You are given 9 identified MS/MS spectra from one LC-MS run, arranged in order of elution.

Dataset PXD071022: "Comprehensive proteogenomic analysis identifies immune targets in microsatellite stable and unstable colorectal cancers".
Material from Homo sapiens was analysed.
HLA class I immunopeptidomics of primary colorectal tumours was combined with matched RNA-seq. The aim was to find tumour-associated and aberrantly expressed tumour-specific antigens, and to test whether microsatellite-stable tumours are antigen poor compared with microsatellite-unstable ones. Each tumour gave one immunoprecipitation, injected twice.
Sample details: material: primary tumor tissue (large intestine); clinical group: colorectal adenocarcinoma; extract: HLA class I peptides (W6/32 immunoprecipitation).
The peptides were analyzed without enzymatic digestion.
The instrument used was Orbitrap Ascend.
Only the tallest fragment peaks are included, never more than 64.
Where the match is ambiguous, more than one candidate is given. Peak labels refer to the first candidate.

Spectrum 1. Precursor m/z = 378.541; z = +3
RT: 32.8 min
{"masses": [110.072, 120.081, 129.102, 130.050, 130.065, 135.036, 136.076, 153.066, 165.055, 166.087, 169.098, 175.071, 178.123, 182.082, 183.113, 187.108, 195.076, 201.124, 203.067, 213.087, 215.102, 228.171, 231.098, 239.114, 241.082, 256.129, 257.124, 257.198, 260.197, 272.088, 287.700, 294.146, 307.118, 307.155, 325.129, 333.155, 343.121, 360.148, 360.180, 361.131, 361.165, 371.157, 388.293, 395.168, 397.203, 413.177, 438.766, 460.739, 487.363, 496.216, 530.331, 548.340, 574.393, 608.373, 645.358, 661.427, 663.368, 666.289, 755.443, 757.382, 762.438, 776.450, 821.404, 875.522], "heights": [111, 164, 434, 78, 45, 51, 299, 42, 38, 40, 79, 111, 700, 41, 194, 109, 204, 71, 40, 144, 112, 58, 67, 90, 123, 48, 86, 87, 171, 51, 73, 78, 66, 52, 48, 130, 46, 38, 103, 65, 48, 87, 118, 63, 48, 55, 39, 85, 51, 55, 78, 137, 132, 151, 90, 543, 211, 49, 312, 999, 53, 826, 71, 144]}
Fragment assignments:
a2: 231.10
b2-18: 241.08
y2: 260.20
y5^2+: 287.70
y3: 388.29
y4: 487.36
y5: 574.39
y6: 661.43
y7: 776.45
y8: 875.52
Matches:
1. EEVDSSVKKI (99%)
Chemical formula: C48H84N12O19 | Backbone bonds with an ion: 7 of 9 | Source protein: SPATS2-like protein (SPATS2L, Q9NUQ6) | Protein's organism: Homo sapiens | Order taken from the database: K9-I10

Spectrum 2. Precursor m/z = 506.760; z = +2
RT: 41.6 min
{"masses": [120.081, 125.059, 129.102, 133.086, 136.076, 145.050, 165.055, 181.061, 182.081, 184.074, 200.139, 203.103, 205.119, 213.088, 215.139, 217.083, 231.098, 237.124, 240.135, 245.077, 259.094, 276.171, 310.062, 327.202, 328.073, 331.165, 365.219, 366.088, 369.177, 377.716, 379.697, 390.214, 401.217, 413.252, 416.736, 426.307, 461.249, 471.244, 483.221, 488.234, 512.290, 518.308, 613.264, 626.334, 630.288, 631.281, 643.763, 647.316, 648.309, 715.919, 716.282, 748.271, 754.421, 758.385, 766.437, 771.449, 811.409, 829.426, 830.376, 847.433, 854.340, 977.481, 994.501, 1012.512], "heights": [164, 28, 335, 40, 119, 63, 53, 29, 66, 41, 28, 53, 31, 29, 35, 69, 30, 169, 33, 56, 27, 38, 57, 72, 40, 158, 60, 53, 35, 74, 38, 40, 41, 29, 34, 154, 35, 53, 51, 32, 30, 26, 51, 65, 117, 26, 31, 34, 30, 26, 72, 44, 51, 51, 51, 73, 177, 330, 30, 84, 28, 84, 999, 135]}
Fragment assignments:
imm. F: 120.08
a2: 231.10
y2: 237.12
b2: 259.09
y3: 365.22
b3-18: 369.18
y6^2+: 377.72
b6-18^2+: 379.70
KNF internal: 390.21
NFKA internal: 461.25
b4-18: 483.22
y4: 512.29
KNFK internal: 518.31
y5: 626.33
b5-18: 630.29
b5-17: 631.28
b5: 648.31
y6: 754.42
b6-18: 758.39
b7-18: 829.43
b7: 847.43
parent: 1012.51
Matches:
1. EEKNFKAF (99%)
Chemical formula: C47H69N11O14 | Backbone bonds with an ion: 6 of 7 | Source protein: Large ribosomal subunit protein eL13 (RPL13, P26373) | Protein's organism: Homo sapiens | Order taken from the database: none

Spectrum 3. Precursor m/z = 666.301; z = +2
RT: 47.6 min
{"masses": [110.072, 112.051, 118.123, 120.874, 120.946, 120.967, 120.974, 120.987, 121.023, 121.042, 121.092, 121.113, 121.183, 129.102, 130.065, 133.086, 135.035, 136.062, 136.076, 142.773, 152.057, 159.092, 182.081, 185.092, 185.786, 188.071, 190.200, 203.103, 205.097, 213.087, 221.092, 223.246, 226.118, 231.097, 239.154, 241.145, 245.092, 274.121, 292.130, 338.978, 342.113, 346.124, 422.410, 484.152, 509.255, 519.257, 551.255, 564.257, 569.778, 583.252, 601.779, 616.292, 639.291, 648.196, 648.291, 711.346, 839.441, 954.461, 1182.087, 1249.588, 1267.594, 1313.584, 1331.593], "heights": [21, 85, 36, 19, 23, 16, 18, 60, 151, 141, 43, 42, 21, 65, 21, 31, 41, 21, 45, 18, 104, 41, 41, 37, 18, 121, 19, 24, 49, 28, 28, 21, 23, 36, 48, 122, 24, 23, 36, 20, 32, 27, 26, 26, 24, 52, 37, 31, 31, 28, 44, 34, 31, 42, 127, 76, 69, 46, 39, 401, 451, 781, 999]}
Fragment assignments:
imm. W: 159.09
a2: 203.10
y1: 205.10
b2-18: 213.09
b2: 231.10
y2-18: 274.12
y2: 292.13
y9-64^2+: 519.26
y9^2+: 551.26
b10^2+: 564.26
y10-64^2+: 569.78
y5: 583.25
y10^2+: 601.78
y6: 711.35
y7: 839.44
y8: 954.46
parent: 1331.59
Matches:
1. ETM[Oxidation]DKKFGSSW (90%)
Chemical formula: C58H86N14O20S | Backbone bonds with an ion: 8 of 10 | Source protein: Dynein axonemal light chain 4 (DNAL4, O96015) | Protein's organism: Homo sapiens | Order taken from the database: F7-S9

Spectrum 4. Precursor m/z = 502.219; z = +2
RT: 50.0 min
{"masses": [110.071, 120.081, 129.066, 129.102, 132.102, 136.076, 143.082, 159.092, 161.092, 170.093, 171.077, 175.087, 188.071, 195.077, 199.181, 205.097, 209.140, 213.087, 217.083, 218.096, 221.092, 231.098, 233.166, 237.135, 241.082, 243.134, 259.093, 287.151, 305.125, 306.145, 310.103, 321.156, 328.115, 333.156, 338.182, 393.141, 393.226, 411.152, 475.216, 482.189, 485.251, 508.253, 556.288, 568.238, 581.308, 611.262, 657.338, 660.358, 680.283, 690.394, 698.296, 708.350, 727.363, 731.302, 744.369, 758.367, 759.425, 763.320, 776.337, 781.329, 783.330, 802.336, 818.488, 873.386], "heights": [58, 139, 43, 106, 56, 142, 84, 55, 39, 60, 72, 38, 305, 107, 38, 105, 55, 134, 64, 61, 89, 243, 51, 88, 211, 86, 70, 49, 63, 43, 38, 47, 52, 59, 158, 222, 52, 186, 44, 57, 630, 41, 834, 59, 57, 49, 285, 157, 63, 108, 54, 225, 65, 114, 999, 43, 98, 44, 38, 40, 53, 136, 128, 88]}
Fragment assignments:
imm. H: 110.07
imm. W: 159.09
y1: 205.10
a2: 209.14
b2: 237.14
y2: 306.15
b5: 508.25
b6: 611.26
b7-18: 680.28
b7: 698.30
b8-18: 781.33
Matches:
1. HVAAECSTW (90%)
Chemical formula: C43H62N12O14S | Backbone bonds with an ion: 5 of 8 | Source protein: Thiol S-methyltransferase TMT1A (TMT1A, Q9H8H3) | Protein's organism: Homo sapiens | Order taken from the database: H1-V2, A3-E5
Probably mixed in: EESTAFRY/2 at m/z 501.73, with b2 259.09, y2 338.18, y3 485.25, y4 556.29, y5 657.34, y6 744.37

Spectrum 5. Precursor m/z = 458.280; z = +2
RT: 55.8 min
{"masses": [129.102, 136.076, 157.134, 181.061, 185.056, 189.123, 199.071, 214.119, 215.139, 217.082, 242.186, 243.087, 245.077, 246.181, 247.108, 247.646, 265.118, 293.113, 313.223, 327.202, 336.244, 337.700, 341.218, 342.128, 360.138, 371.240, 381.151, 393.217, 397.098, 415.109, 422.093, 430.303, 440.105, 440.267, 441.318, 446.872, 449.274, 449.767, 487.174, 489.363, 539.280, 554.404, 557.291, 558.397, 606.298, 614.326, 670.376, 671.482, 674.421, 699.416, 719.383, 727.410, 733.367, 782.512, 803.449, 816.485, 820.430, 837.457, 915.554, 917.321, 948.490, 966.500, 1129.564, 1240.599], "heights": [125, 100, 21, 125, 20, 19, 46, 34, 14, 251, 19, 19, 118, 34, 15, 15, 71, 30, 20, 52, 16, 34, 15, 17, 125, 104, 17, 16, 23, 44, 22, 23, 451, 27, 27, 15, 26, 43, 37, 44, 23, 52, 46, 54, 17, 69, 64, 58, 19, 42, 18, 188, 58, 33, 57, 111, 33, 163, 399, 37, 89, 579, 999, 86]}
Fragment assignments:
a2: 217.08
b2: 245.08
y2: 246.18
y6^2+: 336.24
y4: 430.30
parent-18^2+: 449.27
parent-17^2+: 449.77
b5-18: 539.28
b5: 557.29
y5: 558.40
b6: 670.38
y6: 671.48
y7-18: 782.51
parent: 915.55
Matches:
1. DELKALKV (90%)
Chemical formula: C41H74N10O13 | Backbone bonds with an ion: 5 of 7 | Source protein: p53 and DNA damage-regulated protein 1 (PDRG1, Q9NUG6) | Protein's organism: Homo sapiens | Order taken from the database: D1-E2, K7-V8

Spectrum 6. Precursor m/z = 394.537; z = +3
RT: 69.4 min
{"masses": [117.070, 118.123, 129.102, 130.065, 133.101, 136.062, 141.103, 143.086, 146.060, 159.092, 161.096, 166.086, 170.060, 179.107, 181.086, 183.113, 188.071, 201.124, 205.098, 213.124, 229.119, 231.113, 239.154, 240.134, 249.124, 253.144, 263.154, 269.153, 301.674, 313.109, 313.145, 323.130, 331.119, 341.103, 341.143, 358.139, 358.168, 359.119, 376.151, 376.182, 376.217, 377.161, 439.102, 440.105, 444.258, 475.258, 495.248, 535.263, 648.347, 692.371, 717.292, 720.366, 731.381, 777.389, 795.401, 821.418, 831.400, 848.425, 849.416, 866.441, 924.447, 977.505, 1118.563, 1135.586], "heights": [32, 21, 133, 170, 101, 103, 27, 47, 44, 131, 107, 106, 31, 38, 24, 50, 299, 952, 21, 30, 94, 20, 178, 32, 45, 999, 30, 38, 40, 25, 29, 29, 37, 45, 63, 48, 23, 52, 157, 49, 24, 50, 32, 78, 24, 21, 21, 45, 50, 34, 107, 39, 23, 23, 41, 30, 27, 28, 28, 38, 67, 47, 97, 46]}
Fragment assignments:
imm. W: 159.09
y1: 205.10
b2-18: 240.13
y4: 535.26
y5: 648.35
y6: 777.39
b8: 977.51
Matches:
1. KEFELRSSW (90%)
Chemical formula: C54H80N14O16 | Backbone bonds with an ion: 4 of 8 | Source protein: Stromal interaction molecule 2 (STIM2, Q9P246) | Protein's organism: Homo sapiens | Order taken from the database: K1-F3, R6-S8

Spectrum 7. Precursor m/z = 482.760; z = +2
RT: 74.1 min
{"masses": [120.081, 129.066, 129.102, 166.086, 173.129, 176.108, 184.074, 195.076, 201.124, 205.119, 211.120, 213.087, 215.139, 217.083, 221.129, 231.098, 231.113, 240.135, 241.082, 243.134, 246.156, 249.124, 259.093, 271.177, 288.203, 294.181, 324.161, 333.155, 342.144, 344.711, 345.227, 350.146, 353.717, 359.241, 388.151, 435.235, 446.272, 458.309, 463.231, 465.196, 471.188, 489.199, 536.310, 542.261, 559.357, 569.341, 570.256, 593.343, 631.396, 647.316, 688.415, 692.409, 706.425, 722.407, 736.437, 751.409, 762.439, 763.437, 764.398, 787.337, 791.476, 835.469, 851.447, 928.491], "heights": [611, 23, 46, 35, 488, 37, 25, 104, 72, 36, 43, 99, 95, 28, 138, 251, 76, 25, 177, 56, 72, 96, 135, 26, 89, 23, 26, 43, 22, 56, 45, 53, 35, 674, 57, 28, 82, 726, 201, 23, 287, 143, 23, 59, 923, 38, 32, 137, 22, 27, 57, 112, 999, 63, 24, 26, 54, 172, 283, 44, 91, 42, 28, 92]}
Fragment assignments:
imm. F: 120.08
TV-28 internal: 173.13
TV internal: 201.12
FT-28 internal: 221.13
a2: 231.10
FT-18 internal: 231.11
b2-18: 241.08
FT internal: 249.12
b2: 259.09
y2-17: 271.18
y2: 288.20
y6-18^2+: 344.71
y6^2+: 353.72
y3: 359.24
b3-18: 388.15
y4: 458.31
b4-18: 489.20
y5: 559.36
y6-18: 688.42
y6: 706.43
y7: 835.47
Matches:
1. EEFTVARL (99%)
Chemical formula: C43H69N11O14 | Backbone bonds with an ion: 6 of 7 | Order taken from the database: R7-L8

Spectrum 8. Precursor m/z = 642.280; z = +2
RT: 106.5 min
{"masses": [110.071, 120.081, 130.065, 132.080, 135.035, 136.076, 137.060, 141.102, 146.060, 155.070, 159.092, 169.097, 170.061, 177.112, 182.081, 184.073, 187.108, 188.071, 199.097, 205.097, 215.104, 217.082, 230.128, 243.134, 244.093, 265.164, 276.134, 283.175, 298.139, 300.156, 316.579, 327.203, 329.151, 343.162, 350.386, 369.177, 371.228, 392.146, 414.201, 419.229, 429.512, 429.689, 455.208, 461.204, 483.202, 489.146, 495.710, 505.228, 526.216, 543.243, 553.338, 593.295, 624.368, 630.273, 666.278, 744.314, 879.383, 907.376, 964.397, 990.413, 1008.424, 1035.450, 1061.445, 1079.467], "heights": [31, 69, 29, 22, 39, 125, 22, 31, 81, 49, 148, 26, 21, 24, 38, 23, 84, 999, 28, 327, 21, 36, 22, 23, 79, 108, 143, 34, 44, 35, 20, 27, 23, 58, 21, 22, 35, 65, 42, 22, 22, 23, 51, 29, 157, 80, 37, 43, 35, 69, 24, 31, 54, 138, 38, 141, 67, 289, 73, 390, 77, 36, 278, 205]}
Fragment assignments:
imm. H: 110.07
imm. F: 120.08
imm. Y: 136.08
imm. W: 159.09
a2: 187.11
y1: 205.10
b2: 215.10
y2: 276.13
a4: 455.21
b4: 483.20
b8-18^2+: 495.71
b5: 630.27
b6: 744.31
a7: 879.38
b7: 907.38
b8-18: 990.41
b8: 1008.42
b9-18: 1061.45
b9: 1079.47
Matches:
1. DVMHFNYTAW (99%)
Chemical formula: C60H78N14O16S | Backbone bonds with an ion: 7 of 9 | Source protein: Receptor-type tyrosine-protein phosphatase O (PTPRO, Q16827) | Protein's organism: Homo sapiens | Order taken from the database: D1-V2, M3-H4

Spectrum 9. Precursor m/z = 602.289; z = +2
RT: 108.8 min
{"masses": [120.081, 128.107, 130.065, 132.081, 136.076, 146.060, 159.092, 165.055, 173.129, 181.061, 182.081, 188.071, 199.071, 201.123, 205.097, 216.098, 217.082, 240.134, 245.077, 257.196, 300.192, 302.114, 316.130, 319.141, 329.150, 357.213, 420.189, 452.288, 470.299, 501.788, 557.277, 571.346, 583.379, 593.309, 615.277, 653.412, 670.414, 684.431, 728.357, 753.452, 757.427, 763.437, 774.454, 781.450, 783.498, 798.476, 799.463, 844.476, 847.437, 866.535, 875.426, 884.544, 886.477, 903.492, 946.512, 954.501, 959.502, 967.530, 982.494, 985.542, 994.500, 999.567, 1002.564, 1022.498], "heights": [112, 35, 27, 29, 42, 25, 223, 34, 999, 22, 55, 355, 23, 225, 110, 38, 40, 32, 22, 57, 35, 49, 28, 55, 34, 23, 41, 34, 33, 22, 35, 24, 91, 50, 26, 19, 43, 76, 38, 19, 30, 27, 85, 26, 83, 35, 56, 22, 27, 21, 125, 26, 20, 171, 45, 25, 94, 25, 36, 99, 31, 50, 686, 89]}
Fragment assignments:
imm. F: 120.08
imm. Y: 136.08
y1: 182.08
a2: 217.08
b2: 245.08
y2: 329.15
b5: 615.28
b6: 728.36
y6: 844.48
a7: 847.44
b7: 875.43
y7: 959.50
a8: 994.50
b8: 1022.50
Matches:
1. DEDVRIFFY (90%)
Chemical formula: C57H78N12O17 | Backbone bonds with an ion: 6 of 8 | Source protein: Neutrophil cytosol factor 4 (NCF4, Q15080) | Protein's organism: Homo sapiens | Order taken from the database: D1-E2, V4-R5
Probably mixed in: TVVEKLLTNW/2 at m/z 601.84, with b2 201.12, y1 205.10, b3 300.19, y2 319.14, y3 420.19, b6 670.41, y6 774.45, b7 783.50, b8 884.54, y7 903.49, y8 1002.56